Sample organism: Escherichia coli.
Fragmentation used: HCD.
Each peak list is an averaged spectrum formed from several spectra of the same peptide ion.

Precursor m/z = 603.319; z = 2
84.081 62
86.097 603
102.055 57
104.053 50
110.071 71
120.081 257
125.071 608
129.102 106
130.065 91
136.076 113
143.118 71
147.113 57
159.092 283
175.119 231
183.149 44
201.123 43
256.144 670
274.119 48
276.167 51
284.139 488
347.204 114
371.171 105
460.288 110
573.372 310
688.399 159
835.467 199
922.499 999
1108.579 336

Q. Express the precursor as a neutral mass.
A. 1204.623 Da, obtained as 2 × (m/z − 1.00728).

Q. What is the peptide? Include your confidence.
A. PWSFDLIATR (prob. 0.99)

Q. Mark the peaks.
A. 922.499 -> y8, 256.144 -> a2, 86.097 -> Imm-L/I, 284.139 -> b2, 1108.579 -> y9, 573.372 -> y5, 159.092 -> Imm-W, 120.081 -> Imm-F, 175.119 -> y1, 835.467 -> y7, 688.399 -> y6, 347.204 -> y3, 460.288 -> y4, 371.171 -> b3, 276.167 -> y2, 274.119 -> internal WS

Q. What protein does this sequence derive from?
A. Phosphate acetyltransferase (pta, P0A9M8), residues 222 to 231.